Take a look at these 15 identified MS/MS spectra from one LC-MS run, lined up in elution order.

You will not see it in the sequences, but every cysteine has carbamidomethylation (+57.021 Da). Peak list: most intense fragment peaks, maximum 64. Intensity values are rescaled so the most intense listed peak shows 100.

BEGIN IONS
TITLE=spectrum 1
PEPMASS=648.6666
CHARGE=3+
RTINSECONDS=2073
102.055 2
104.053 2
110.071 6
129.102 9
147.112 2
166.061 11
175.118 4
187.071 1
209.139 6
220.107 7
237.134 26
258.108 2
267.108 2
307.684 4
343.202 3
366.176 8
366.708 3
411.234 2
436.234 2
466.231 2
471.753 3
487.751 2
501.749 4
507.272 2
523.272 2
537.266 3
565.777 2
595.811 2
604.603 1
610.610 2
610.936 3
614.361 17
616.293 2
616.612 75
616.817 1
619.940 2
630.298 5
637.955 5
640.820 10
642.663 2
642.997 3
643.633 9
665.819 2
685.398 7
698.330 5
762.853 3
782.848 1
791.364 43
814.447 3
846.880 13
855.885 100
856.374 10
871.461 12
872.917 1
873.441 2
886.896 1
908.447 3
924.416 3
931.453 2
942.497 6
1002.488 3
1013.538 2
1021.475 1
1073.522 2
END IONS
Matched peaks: imm E (102.055), imm M (104.053), imm H (110.071), y1-H2O (129.102), y1 (147.112), b3 (258.108), y8++ (436.234), b10++ (537.266), b12++ (630.298), precursor-H2O+++ (642.663), precursor-H2O+++ M+1 (642.997), b13++ (665.819), y16++ (908.447), b10 (1073.522)
Matches:
  AGEKEVQM[Oxidation]AIDAAMKAHK (probable)
PTMs: oxidation on M8
Share of listed intensity explained: 9%
Observed mass: 1942.978 Da

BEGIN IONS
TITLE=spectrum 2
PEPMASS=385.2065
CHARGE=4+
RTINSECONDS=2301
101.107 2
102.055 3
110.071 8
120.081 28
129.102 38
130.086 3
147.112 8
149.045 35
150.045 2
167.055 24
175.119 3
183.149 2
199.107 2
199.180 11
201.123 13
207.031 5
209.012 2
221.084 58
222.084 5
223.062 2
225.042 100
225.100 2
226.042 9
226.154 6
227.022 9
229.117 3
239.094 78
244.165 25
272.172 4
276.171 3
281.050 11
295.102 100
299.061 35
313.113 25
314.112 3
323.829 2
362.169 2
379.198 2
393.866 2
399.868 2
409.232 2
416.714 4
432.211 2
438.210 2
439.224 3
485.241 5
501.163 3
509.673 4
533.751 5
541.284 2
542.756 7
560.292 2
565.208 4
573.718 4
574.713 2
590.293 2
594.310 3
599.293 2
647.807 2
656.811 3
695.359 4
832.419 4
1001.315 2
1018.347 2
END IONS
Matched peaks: imm H (110.071), y1 (175.119), a2 (199.180), y2 (272.172), y8+++ (323.829), y3 (409.232), y7++ (416.714), y8++ (485.241), y9-NH3++ (533.751), y10-NH3++ (590.293), y5 (594.310), y11-NH3++ (647.807), y6 (695.359), y7 (832.419)
Matches:
  LIDLNHHTGQHPR (probable)
PTMs: none
Share of listed intensity explained: 8%
Observed mass: 1536.797 Da

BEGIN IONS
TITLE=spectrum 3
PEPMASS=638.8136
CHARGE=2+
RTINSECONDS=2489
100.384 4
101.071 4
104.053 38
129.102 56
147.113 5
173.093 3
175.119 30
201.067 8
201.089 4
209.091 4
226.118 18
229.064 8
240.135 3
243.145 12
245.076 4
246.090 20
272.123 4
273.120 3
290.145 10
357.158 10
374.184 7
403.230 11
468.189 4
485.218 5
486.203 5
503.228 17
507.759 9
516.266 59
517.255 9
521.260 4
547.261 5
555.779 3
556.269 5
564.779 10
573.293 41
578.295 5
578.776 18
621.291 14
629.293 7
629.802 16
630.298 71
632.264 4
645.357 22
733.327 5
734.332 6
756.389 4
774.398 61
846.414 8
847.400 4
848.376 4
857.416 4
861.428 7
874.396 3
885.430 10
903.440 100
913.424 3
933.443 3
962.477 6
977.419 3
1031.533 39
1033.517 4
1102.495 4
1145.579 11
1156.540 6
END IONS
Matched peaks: imm M (104.053), y1 (175.119), b2-NH3 (229.064), int NK (243.145), b2 (246.090), y2-NH3 (273.120), y2 (290.145), b3-NH3 (357.158), b3 (374.184), y3 (403.230), b4-H2O (485.218), b4-NH3 (486.203), b4 (503.228), y8-NH3++ (507.759), y8++ (516.266), y9-NH3++ (564.779), y9++ (573.293), precursor-H2O++ (629.802), precursor-NH3++ (630.298), b5 (632.264), y5 (645.357), y6-H2O (756.389), y6 (774.398), b7 (874.396), y7-H2O (885.430), y7 (903.440), y8 (1031.533), y9 (1145.579)
Matches:
  MNKEEELIDR (confident)
PTMs: none
Share of listed intensity explained: 71%
Observed mass: 1275.613 Da

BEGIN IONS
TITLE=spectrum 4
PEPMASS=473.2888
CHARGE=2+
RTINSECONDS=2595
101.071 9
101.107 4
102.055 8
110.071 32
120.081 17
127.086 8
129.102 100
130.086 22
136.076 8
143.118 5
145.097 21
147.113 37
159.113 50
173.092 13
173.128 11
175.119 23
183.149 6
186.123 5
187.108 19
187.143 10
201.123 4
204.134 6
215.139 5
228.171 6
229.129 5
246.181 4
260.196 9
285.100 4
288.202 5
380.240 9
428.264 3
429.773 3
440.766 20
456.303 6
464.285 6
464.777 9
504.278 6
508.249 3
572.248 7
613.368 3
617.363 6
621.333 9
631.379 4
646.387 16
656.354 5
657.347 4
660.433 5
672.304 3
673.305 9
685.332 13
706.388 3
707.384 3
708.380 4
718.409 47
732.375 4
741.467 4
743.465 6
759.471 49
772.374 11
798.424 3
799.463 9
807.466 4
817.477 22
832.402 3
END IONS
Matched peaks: a1 (101.107), imm E (102.055), y1 (175.119), b2 (228.171), y2 (288.202), precursor-H2O++ (464.285), precursor-NH3++ (464.777), y4 (504.278), y5 (617.363), y6 (718.409), y7-H2O (799.463), y7 (817.477)
Matches:
  KVTLSELR (confident)
PTMs: none
Share of listed intensity explained: 19%
Observed mass: 944.563 Da
Apparently also in the isolation window: HM[Oxidation]SSLLLK, charge 2, m/z 472.77; its peaks: y1 (147.113), y2 (260.196), b2 (285.100), b5 (572.248), y6 (660.433), b6 (685.332), y7 (807.466)

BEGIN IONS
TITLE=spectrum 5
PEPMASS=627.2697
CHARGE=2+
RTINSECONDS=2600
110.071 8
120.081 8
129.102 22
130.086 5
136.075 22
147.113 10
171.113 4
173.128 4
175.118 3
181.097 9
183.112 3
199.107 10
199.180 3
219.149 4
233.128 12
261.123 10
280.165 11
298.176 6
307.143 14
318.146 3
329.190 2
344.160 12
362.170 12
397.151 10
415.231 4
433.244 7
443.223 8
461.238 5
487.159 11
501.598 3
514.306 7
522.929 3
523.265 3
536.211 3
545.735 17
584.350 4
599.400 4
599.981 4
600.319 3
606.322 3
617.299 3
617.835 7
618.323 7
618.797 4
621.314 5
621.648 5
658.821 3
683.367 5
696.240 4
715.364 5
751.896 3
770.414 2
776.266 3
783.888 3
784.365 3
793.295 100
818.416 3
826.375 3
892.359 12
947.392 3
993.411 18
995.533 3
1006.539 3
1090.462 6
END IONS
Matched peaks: y1-H2O (129.102), y1-NH3 (130.086), imm Y (136.075), y1 (147.113), int PT-CO (171.113), int PT-H2O (181.097), int PT (199.107), a2 (233.128), b2 (261.123), int PTV-H2O (280.165), int PTV (298.176), y2 (307.143), b3-H2O (344.160), b3 (362.170), y6++ (397.151), a4 (433.244), b4-H2O (443.223), b4 (461.238), int PCND (487.159), y4 (536.211), y9++ (545.735), y5 (696.240), y6-NH3 (776.266), y6 (793.295), y7 (892.359), b8 (947.392), y8 (993.411), y9 (1090.462)
Matches:
  YPTVPCNDCK (confident)
PTMs: only the fixed ones
Share of listed intensity explained: 72%
Observed mass: 1252.525 Da

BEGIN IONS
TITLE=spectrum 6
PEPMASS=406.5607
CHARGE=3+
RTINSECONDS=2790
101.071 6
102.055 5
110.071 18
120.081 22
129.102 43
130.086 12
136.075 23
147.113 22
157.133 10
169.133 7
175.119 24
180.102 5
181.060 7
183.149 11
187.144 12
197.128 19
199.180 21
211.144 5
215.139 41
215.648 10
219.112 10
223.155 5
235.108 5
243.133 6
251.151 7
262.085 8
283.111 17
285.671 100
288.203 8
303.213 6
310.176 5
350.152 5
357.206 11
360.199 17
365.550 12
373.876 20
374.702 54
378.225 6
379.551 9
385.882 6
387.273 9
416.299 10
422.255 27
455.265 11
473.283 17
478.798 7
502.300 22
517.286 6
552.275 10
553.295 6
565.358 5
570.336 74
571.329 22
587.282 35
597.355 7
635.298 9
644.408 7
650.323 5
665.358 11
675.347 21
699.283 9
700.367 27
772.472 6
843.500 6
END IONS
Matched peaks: imm Q (101.071), y1 (175.119), b2 (262.085), y2 (303.213), y6-NH3++ (378.225), y3 (416.299), y7++ (422.255), y8++ (478.798), y5 (644.408), y6 (772.472), y7 (843.500)
Matches:
  NM[Oxidation]IAQDIIKR (probable)
PTMs: oxidation on M2
Share of listed intensity explained: 11%
Observed mass: 1216.660 Da

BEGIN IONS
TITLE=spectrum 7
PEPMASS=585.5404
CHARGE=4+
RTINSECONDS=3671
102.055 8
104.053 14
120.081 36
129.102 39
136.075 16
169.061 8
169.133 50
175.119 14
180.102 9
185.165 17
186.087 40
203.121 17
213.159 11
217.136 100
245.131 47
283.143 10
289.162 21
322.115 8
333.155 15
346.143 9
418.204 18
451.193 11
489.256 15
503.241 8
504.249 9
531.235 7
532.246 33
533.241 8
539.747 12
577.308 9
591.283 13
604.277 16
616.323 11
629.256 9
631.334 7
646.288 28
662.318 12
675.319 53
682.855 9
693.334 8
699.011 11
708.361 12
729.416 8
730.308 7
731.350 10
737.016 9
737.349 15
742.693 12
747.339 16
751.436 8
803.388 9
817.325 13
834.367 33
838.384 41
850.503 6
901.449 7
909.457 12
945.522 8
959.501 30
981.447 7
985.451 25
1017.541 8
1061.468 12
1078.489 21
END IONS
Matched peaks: imm E (102.055), imm M (104.053), imm F (120.081), y1 (175.119), a2 (217.136), b2 (245.131), y2 (289.162), int MVD (346.143), y3 (418.204), y9-NH3++ (531.235), y4 (532.246), y9++ (539.747), y5-NH3 (629.256), b11++ (631.334), y5 (646.288), y18+++ (699.011), y12-H2O++ (708.361), y6-NH3 (730.308), y19+++ (742.693), y6 (747.339), y14++ (803.388), y7 (834.367), y8 (981.447), y9-NH3 (1061.468), y9 (1078.489)
Matches:
  IMVDFKGDKVQPFSTNNENR (confident)
PTMs: none
Share of listed intensity explained: 45%
Observed mass: 2338.132 Da
Apparently also in the isolation window: ANFYADGAWR, charge 2, m/z 585.77; its peaks: b2 (186.087), b3 (333.155), y4 (489.256), y6 (675.319), y7 (838.384), y8 (985.451)

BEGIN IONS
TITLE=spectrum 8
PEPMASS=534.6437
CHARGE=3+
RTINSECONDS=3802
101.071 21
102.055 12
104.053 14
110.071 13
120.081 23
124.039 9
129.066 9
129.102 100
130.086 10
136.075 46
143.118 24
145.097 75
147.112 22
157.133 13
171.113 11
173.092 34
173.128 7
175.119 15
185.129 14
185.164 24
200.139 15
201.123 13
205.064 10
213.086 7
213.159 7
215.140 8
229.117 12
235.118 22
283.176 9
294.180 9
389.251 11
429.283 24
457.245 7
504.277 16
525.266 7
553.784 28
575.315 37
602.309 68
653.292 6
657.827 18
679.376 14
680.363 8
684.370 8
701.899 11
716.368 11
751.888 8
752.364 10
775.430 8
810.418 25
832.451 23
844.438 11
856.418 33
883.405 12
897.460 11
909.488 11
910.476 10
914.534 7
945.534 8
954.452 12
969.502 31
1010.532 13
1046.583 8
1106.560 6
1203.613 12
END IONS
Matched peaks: y1 (175.119), b2 (200.139), y3 (389.251), y4 (504.277), y5 (575.315), y13++ (701.899), y7 (775.430), y8 (832.451), b9 (914.534), y9 (945.534), y10 (1046.583)
Matches:
  AKLDKTLGSIADLTR (probable)
PTMs: none
Share of listed intensity explained: 14%
Observed mass: 1600.909 Da
Apparently also in the isolation window: TAVEPHIGDVQYFK, charge 3, m/z 535.27; its peaks: y1 (147.112), b2 (173.092), y2 (294.180), y3 (457.245), y5 (684.370), y7 (856.418), y8 (969.502), y9 (1106.560), y10 (1203.613)

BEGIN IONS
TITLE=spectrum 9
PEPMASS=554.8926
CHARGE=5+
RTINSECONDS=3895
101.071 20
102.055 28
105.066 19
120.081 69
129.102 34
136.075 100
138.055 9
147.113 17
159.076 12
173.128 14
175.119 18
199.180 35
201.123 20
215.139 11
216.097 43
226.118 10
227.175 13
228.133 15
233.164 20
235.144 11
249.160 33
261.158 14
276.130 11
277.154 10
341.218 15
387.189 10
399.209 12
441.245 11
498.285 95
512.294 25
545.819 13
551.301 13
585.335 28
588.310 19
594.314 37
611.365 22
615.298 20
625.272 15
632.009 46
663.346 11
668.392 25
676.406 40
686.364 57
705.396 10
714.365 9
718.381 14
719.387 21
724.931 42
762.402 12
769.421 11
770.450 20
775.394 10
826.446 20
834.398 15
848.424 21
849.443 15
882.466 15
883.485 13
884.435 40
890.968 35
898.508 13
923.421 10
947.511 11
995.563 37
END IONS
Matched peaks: imm Q (101.071), imm E (102.055), imm Y (136.075), y1 (175.119), int QLV (341.218), b4 (387.189), y3 (399.209), y4 (512.294), y14+++ (551.301), y15+++ (594.314), y5 (611.365), b6 (615.298), y16+++ (632.009), y17+++ (686.364), y12++ (705.396), b7 (714.365), y18+++ (719.387), y19+++ (762.402), y13++ (769.421), y14++ (826.446), y15++ (890.968), y16++ (947.511)
Matches:
  IGDTVEVYIENQEDKKGQLVLSHR (confident)
PTMs: none
Share of listed intensity explained: 37%
Observed mass: 2769.427 Da

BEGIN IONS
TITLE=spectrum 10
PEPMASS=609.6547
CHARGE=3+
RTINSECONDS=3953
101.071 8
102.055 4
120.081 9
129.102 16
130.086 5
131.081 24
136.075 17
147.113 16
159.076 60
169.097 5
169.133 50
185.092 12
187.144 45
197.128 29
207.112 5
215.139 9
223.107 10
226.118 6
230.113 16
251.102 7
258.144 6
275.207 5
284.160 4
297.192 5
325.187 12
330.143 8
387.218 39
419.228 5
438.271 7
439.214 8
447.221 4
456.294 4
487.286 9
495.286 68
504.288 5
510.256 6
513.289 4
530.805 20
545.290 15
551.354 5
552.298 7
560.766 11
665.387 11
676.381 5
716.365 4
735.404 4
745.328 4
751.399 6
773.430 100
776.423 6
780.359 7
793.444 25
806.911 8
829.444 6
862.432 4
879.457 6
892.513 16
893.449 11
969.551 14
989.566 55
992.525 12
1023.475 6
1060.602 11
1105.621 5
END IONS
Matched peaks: imm Q (101.071), imm E (102.055), y1-H2O (129.102), y1-NH3 (130.086), imm Y (136.075), y1 (147.113), a2 (187.144), b2-H2O (197.128), b2 (215.139), y2 (275.207), y4 (487.286), y6 (751.399), y14++ (806.911), y7-NH3 (862.432), y7 (879.457), y9 (1105.621)
Matches:
  TIEGASYLLQTYPDKK (confident)
PTMs: none
Share of listed intensity explained: 20%
Observed mass: 1825.942 Da
Apparently also in the isolation window: YSPVPGYPALR, charge 2, m/z 610.33; its peaks: b2 (251.102), b4 (447.221), y4 (456.294), y6 (676.381), y7 (773.430), y9 (969.551)

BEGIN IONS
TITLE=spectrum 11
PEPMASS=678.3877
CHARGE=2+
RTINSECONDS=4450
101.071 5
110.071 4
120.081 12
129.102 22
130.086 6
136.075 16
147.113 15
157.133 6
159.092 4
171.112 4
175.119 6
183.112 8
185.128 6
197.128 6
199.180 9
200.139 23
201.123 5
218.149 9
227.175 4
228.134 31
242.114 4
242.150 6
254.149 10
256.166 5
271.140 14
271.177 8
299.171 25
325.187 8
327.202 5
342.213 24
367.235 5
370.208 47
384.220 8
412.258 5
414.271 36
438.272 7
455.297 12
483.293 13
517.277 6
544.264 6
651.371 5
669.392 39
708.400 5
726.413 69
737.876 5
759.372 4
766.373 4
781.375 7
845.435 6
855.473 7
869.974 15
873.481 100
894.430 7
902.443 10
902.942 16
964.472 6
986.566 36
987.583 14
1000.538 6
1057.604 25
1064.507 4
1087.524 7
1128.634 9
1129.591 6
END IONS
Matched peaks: a2 (101.071), imm F (120.081), y1-H2O (129.102), y1-NH3 (130.086), y1 (147.113), int AI-CO (157.133), int VA (171.112), int AI (185.128), int PV (197.128), a3 (200.139), y2-NH3 (201.123), y2 (218.149), b3 (228.134), int VAA (242.150), int AAI (256.166), a4 (271.177), b4 (299.171), a5 (342.213), b5 (370.208), y4 (414.271), a6 (455.297), b6 (483.293), y7 (669.392), y8-H2O (708.400), y8 (726.413), y9-H2O (855.473), y9 (873.481), y10 (986.566), y11 (1057.604), y12 (1128.634)
Matches:
  AGVAAIFGPGTPVAK (confident)
PTMs: none
Share of listed intensity explained: 71%
Observed mass: 1354.761 Da

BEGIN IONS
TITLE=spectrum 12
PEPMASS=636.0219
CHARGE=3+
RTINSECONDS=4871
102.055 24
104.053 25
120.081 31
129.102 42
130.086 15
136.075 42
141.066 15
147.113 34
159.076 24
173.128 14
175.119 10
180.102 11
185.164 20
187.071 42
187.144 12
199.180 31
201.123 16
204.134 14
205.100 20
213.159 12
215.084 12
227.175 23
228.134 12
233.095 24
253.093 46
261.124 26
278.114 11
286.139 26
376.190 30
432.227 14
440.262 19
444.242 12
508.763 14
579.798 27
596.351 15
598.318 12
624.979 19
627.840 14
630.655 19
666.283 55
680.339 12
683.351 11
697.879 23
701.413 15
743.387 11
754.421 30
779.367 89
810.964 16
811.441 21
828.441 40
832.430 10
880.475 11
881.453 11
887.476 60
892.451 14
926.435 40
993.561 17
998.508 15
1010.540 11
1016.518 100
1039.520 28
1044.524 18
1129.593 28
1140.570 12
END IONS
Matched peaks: imm E (102.055), y1-H2O (129.102), y1-NH3 (130.086), imm Y (136.075), y1 (147.113), a2 (159.076), b2 (187.071), b3 (286.139), y7-NH3++ (432.227), y12++ (697.879), y13++ (754.421), y14++ (810.964), y7 (880.475), y8 (993.561)
Matches:
  GEVIINSSILDDKVLYK (probable)
PTMs: none
Share of listed intensity explained: 24%
Observed mass: 1905.044 Da
Apparently also in the isolation window: DHGLENLIEGELRPGMK, charge 3, m/z 636.65; its peaks: b2 (253.093), b6 (666.283), y6 (701.413), b7 (779.367), y8 (887.476), b8 (892.451), y9 (1016.518)

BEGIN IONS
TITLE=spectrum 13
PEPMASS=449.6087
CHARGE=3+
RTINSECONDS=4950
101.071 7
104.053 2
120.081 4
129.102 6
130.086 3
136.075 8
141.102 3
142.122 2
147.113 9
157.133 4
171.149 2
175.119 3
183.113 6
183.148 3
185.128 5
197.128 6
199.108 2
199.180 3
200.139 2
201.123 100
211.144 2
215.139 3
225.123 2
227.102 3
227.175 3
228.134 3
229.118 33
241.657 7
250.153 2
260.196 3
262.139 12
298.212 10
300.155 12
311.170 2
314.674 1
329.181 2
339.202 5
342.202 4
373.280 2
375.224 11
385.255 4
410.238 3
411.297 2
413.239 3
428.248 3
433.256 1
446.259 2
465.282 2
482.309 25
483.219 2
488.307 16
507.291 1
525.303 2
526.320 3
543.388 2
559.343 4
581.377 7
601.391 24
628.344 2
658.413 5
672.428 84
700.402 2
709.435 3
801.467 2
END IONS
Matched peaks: imm Q (101.071), y1 (175.119), a2 (200.139), b2 (228.134), y4++ (241.657), b3-H2O (311.170), b3 (329.181), y3 (385.255), b4-H2O (410.238), b4 (428.248), y4-NH3 (465.282), y4 (482.309), b5-H2O (507.291), b5 (525.303), y5 (581.377), y6 (709.435)
Matches:
  LNTVPIQVPPLR (probable)
PTMs: none
Share of listed intensity explained: 15%
Observed mass: 1345.804 Da

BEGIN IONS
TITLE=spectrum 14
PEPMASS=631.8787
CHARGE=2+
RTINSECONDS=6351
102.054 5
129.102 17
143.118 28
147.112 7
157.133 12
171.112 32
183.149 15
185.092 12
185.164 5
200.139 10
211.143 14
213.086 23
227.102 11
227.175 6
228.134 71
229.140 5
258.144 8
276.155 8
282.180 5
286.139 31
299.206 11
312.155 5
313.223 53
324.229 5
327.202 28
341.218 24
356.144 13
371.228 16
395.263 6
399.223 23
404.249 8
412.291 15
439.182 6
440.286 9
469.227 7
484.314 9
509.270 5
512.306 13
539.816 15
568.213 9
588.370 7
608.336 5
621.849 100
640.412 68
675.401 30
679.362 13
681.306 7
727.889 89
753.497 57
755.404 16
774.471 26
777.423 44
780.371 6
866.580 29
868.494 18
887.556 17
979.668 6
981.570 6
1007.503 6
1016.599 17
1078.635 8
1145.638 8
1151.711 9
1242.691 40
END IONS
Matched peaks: y1-H2O (129.102), y1 (147.112), a2 (157.133), b3 (282.180), b4 (395.263), y4 (509.270), y9++ (539.816), y5 (608.336), y6 (755.404), y7 (868.494), y8 (981.570), y9 (1078.635)
Matches:
  ALPLLFVSQFK (probable)
PTMs: none
Share of listed intensity explained: 10%
Observed mass: 1261.743 Da
Apparently also in the isolation window: LGGIVPDPEEIVSALKEK, charge 3, m/z 632.02; its peaks: b2 (171.112), b3 (228.134), y2 (276.155), b4 (341.218), y3 (404.249), b5 (440.286), y5 (588.370), y6 (675.401), y7 (774.471), y8 (887.556), b10 (1007.503), y9 (1016.599), y10 (1145.638), y11 (1242.691)

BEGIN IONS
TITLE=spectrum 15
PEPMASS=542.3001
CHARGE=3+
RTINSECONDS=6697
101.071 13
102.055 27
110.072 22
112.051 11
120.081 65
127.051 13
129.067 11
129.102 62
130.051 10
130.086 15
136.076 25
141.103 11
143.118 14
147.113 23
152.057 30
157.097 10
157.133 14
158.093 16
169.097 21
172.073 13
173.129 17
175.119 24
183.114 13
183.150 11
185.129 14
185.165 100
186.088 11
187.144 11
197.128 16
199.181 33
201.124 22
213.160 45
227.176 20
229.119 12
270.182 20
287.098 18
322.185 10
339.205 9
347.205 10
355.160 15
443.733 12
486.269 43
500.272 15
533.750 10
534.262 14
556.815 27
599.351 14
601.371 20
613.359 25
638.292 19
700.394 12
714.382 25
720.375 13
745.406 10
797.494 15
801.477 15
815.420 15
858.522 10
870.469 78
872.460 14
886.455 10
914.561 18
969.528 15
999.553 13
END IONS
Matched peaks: imm Q (101.071), imm H (110.072), imm F (120.081), y1-NH3 (158.093), b2 (172.073), y1 (175.119), b3 (287.098), y7++ (443.733), y8++ (500.272), y9++ (556.815), y10++ (613.359), y5 (700.394), y6 (815.420), y7 (886.455), y8 (999.553)
Matches:
  GNDIILLADHFLQR (confident)
PTMs: none
Share of listed intensity explained: 23%
Observed mass: 1623.878 Da

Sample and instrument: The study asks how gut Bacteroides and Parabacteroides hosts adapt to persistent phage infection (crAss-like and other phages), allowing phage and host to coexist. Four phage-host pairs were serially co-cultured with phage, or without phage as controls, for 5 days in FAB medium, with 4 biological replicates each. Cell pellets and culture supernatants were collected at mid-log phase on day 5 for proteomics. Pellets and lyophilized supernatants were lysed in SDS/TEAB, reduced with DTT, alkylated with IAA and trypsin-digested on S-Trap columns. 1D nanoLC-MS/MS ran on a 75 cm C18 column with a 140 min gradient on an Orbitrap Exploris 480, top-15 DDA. Cleavage enzyme: trypsin. The mass spectrometer used was Orbitrap Exploris 480, with HCD as the fragmentation method.